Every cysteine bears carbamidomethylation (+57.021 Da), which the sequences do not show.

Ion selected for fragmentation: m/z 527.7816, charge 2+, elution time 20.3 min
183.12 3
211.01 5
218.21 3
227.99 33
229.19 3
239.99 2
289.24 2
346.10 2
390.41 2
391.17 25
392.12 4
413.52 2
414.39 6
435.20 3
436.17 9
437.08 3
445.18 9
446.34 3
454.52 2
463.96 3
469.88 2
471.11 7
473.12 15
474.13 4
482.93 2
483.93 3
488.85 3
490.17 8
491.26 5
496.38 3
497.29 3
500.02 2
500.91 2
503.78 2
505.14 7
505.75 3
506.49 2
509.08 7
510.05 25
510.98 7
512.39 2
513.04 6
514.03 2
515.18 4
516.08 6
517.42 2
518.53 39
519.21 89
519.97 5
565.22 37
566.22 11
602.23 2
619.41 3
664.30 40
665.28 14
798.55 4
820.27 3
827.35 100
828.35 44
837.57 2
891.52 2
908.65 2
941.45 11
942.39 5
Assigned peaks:
218.21: y2+ +AK
289.24: y3+ +A
436.17: y4+ +F
565.22: y5+ +E
664.30: y6+ +V
827.35: y7+ +Y
941.45: y8+ +N
227.99: b2+ +LN
391.17: b3+ +Y
490.17: b4+ +V
211.01: b2-NH3+
473.12: b4-NH3+
602.23: b5-NH3+
820.27: b7-NH3+
518.53: prec-H2O++
392.12: b3+ isotope
437.08: y4+ isotope
474.13: b4-NH3+ isotope
566.22: y5+ isotope
665.28: y6+ isotope
828.35: y7+ isotope
942.39: y8+ isotope
Proposed sequence: LNYVEFAAK
Reliability: weak
Also possible: INYVEFAAK (weak)
The I/L forms fit the peaks equally well.

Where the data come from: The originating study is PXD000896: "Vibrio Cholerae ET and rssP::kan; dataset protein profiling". Sample organism: Vibrio cholerae. The sample: strain: N16961 (El Tor O1); material: culture supernatant; genotype: wild type; medium: LB broth; fraction: gel segment 10. The protease here was trypsin. Instrument used: LTQ Orbitrap Velos. Expect fragment mass errors of up to 0.5 m/z.